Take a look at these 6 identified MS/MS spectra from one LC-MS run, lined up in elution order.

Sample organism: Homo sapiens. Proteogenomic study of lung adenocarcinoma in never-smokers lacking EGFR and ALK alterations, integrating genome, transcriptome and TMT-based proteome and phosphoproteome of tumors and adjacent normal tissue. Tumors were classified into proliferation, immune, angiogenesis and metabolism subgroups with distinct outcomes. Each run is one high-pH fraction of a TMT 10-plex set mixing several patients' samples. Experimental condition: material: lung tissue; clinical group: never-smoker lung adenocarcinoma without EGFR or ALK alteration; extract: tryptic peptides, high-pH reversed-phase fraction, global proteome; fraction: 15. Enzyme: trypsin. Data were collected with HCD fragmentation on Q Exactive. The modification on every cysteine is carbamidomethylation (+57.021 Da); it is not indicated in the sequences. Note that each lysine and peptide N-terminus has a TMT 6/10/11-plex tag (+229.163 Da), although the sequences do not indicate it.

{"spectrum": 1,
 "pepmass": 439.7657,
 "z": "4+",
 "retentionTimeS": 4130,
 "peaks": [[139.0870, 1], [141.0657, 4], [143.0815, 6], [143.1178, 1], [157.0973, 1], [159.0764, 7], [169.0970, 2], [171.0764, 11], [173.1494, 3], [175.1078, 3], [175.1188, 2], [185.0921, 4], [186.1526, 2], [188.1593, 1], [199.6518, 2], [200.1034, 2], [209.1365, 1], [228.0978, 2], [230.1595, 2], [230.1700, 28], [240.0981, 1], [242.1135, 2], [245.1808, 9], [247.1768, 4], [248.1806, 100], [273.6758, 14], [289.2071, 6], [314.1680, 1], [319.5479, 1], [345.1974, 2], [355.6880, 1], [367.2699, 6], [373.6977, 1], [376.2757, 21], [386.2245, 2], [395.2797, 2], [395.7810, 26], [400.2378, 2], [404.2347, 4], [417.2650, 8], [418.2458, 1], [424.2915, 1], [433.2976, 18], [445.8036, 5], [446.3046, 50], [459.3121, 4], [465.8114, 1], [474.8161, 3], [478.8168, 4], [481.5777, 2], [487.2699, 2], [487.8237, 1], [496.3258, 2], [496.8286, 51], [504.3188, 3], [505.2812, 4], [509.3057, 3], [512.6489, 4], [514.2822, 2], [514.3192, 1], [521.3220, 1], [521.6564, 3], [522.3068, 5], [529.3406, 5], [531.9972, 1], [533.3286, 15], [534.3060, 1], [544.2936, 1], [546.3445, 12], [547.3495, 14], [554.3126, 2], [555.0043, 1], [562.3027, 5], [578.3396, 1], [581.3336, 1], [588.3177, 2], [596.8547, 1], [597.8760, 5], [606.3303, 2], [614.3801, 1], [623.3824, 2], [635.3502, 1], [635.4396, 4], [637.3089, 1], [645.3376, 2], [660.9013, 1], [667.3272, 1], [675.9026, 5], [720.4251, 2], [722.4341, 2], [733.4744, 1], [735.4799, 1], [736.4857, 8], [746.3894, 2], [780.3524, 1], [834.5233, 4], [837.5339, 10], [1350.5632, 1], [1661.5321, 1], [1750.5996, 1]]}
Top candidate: GTSSTTTTGKK (very high)
Source protein: Plasminogen (PLG, P00747)
Fragment assignments:
- 230.1700: tag ion
- 245.1808: y2+++
- 367.2699: y2++
- 376.2757: y1
- 395.7810: y3++
- 446.3046: y4++
- 487.8237: y5-H2O++
- 496.8286: y5++
- 534.3060: a4
- 544.2936: b4-H2O
- 547.3495: y6++
- 562.3027: b4
- 597.8760: y7++
- 645.3376: b5-H2O
- 675.9026: y9-H2O++
- 746.3894: b6-H2O

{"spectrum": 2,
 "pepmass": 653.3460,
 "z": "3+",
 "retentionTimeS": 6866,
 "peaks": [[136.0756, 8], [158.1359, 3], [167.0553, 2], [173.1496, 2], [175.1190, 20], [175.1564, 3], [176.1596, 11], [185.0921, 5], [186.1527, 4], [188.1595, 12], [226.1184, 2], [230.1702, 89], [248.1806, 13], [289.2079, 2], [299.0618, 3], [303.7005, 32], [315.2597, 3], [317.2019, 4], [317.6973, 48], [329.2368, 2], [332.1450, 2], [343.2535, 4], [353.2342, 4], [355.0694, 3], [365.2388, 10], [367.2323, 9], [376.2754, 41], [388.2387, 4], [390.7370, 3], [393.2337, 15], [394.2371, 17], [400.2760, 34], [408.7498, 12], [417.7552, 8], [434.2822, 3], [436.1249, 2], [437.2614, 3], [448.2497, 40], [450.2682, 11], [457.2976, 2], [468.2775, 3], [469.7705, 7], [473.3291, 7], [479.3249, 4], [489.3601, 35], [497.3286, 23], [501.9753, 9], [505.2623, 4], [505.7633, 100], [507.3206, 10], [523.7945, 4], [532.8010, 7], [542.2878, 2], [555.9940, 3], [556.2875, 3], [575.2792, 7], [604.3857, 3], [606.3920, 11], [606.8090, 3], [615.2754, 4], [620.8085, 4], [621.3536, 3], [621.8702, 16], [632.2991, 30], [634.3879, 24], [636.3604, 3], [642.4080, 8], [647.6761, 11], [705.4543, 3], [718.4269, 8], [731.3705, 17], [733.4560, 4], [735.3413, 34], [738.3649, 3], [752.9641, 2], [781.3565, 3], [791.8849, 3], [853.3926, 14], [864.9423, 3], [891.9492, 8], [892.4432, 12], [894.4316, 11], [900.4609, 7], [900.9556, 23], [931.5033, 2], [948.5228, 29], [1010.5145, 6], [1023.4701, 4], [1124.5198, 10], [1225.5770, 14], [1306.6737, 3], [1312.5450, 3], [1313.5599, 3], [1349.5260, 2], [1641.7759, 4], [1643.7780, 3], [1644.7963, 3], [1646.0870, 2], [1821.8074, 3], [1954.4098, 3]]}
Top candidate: LGPHVTTEYVGPSSER (very high)
Source protein: Thrombospondin-2 (THBS2, P35442)
Fragment assignments:
- 136.0756: Y immonium
- 175.1190: y1
- 230.1702: tag ion
- 315.2597: a1
- 317.6973: b4++
- 332.1450: int. TTE
- 343.2535: b1
- 367.2323: b5++
- 400.2760: b2
- 408.7498: b6-H2O++
- 417.7552: b6++
- 468.2775: b7++
- 497.3286: b3
- 523.7945: b8-H2O++
- 532.8010: b8++
- 575.2792: y5
- 606.3920: a4
- 615.2754: y6-NH3
- 632.2991: y6
- 634.3879: b4
- 731.3705: y7
- 733.4560: b5
- 894.4316: y8
- 1023.4701: y9
- 1124.5198: y10
- 1225.5770: y11

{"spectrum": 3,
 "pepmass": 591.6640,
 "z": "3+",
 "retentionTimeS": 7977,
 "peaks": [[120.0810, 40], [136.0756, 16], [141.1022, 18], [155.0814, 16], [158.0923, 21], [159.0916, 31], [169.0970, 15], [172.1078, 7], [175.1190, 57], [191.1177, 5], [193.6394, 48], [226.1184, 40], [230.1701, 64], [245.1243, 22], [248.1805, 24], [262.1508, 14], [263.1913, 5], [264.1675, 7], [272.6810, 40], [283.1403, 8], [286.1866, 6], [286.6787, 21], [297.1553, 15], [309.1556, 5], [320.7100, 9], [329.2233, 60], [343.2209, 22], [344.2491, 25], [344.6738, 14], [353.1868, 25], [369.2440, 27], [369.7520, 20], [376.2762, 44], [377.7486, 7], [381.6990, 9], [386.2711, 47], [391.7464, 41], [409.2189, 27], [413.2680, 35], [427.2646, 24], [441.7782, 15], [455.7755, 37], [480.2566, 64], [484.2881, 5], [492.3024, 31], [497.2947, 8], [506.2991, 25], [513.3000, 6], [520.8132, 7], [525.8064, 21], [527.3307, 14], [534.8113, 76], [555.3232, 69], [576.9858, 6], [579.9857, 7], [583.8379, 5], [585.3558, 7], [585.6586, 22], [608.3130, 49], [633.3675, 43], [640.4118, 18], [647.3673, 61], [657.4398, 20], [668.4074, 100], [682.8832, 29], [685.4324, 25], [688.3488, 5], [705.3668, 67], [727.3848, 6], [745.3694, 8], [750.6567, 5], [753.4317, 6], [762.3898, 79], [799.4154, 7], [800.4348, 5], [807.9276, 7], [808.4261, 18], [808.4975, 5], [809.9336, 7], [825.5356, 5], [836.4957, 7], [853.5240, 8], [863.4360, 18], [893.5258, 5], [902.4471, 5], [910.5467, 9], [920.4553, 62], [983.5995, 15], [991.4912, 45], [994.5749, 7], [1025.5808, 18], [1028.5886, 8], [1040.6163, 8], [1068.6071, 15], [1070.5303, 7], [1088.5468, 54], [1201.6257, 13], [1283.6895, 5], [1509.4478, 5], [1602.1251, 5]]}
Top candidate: RWLPAGTGPQAFSR (very high)
Source protein: Vasodilator-stimulated phosphoprotein (VASP, P50552)
Fragment assignments:
- 120.0810: F immonium
- 141.1022: int. PA-CO
- 155.0814: int. GP
- 158.0923: y1-NH3
- 159.0916: W immonium
- 169.0970: int. PA
- 175.1190: y1
- 193.6394: b1++
- 226.1184: int. PQ
- 230.1701: tag ion
- 245.1243: y2-NH3
- 262.1508: y2
- 283.1403: int. GPQ
- 286.6787: b2++
- 297.1553: int. PQA
- 343.2209: b3++
- 344.6738: y6-NH3++
- 353.1868: y6++
- 381.6990: y7++
- 386.2711: b1
- 391.7464: b4++
- 409.2189: y3
- 427.2646: b5++
- 455.7755: b6++
- 480.2566: y4
- 497.2947: b7-H2O++
- 506.2991: b7++
- 525.8064: b8-H2O++
- 534.8113: b8++
- 555.3232: b2-NH3
- 585.6586: p-H2O+++
- 608.3130: y5
- 647.3673: b10++
- 657.4398: a3
- 668.4074: b3-NH3
- 682.8832: b11++
- 685.4324: b3
- 705.3668: y6
- 745.3694: y7-NH3
- 762.3898: y7
- 836.4957: b5-NH3
- 853.5240: b5
- 863.4360: y8
- 893.5258: b6-NH3
- 902.4471: y9-H2O
- 910.5467: b6
- 920.4553: y9
- 991.4912: y10
- 994.5749: b7-NH3
- 1040.6163: a8
- 1068.6071: b8
- 1070.5303: y11-H2O
- 1088.5468: y11
- 1201.6257: y12

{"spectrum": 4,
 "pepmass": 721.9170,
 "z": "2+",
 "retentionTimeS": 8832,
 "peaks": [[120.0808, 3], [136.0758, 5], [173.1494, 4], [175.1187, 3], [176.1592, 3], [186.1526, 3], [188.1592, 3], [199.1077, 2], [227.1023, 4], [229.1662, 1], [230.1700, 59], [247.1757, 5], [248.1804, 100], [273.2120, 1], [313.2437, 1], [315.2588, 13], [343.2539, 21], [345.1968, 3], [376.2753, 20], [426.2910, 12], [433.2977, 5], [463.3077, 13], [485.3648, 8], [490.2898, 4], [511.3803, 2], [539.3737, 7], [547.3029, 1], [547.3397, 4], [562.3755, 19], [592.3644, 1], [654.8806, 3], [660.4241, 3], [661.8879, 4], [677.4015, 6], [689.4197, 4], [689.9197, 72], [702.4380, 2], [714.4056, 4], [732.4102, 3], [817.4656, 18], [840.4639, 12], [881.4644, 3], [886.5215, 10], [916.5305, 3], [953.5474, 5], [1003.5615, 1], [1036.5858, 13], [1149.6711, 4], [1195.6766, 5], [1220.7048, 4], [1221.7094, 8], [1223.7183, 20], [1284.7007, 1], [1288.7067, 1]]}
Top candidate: LM(ox)IYDVSK (very high)
Source protein: Immunoglobulin lambda variable 2-11 (IGLV2-11, P01706)
Fragment assignments:
- 136.0758: Y immonium
- 230.1700: tag ion
- 315.2588: a1
- 343.2539: b1
- 376.2753: y1
- 426.2910: b2-CH4SO
- 463.3077: y2
- 490.2898: b2
- 539.3737: b3-CH4SO
- 562.3755: y3
- 677.4015: y4
- 689.9197: p-CH4SO++
- 702.4380: b4-CH4SO
- 817.4656: b5-CH4SO
- 840.4639: y5
- 881.4644: b5
- 916.5305: b6-CH4SO
- 953.5474: y6
- 1003.5615: b7-CH4SO
- 1036.5858: y7-CH4SO

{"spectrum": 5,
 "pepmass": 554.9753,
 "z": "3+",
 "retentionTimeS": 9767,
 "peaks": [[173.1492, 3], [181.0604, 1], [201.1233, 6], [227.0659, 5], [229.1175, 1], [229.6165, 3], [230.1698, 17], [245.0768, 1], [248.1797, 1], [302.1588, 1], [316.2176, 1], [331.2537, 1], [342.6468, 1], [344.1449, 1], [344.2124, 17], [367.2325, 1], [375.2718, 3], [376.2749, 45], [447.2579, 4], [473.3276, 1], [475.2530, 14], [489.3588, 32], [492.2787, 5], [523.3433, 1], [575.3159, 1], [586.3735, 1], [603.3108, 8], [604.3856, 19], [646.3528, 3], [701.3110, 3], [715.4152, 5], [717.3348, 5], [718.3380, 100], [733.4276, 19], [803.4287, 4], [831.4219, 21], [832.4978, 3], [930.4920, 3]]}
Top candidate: NMQDLVEDLK (very high)
Fragment assignments:
- 201.1233: int. DL-CO
- 227.0659: int. ED-H2O
- 229.1175: int. DL
- 230.1698: tag ion
- 245.0768: int. ED
- 316.2176: a1
- 344.1449: int. VED
- 344.2124: b1
- 376.2749: y1
- 447.2579: a2
- 475.2530: b2
- 489.3588: y2
- 575.3159: a3
- 586.3735: y3-H2O
- 603.3108: b3
- 604.3856: y3
- 701.3110: b4-NH3
- 715.4152: y4-H2O
- 718.3380: b4
- 733.4276: y4
- 803.4287: a5
- 831.4219: b5
- 832.4978: y5
- 930.4920: b6

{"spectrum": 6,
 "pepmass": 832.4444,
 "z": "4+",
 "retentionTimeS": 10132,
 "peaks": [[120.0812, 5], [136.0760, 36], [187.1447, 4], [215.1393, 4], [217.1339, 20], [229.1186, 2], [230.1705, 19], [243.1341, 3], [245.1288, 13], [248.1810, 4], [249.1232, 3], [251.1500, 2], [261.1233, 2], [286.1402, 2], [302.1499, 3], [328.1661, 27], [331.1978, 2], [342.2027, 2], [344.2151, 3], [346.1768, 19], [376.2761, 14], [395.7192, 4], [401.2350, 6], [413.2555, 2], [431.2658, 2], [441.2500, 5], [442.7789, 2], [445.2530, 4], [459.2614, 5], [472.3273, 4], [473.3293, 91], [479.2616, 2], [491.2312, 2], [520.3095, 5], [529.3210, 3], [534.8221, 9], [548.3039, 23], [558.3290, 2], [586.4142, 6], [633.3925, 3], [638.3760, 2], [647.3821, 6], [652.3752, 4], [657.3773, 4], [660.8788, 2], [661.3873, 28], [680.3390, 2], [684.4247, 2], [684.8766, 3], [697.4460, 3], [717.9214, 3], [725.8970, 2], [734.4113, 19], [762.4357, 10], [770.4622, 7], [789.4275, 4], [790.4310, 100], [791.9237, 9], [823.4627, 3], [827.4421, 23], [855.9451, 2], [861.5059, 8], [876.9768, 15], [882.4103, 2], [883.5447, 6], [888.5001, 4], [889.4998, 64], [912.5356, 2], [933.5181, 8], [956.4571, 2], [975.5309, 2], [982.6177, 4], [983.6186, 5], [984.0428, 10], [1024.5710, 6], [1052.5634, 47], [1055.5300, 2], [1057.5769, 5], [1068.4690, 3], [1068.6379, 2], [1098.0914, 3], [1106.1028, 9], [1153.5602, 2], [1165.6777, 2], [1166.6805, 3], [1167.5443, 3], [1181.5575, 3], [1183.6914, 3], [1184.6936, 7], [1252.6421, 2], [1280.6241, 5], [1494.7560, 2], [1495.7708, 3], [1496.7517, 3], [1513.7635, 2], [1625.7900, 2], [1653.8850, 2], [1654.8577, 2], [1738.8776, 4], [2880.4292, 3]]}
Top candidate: NGFLEVYPFTLVADVNADRNM(ox)EIPK (high)
Source protein: Gamma-interferon-inducible protein 16 (IFI16, Q16666)
Fragment assignments:
- 120.0812: F immonium
- 136.0760: Y immonium
- 187.1447: int. TL-CO
- 215.1393: int. TL
- 217.1339: int. PF-CO
- 229.1186: int. EV
- 230.1705: tag ion
- 243.1341: int. LE
- 245.1288: int. PF
- 249.1232: int. FT
- 261.1233: int. YP
- 286.1402: int. VAD
- 328.1661: int. PFT-H2O
- 342.2027: int. LEV
- 344.2151: b1
- 346.1768: int. PFT
- 376.2761: y1
- 401.2350: b2
- 459.2614: int. PFTL
- 473.3293: y2
- 520.3095: a3
- 548.3039: b3
- 558.3290: int. PFTLV
- 586.4142: y3
- 633.3925: a4
- 661.3873: b4
- 697.4460: y4-H2O
- 762.4357: a5
- 790.4310: b5
- 861.5059: a6
- 889.4998: b6
- 912.5356: y6-CH4SO
- 1024.5710: a7
- 1052.5634: b7
- 1068.6379: y7-CH4SO
- 1653.8850: y13-CH4SO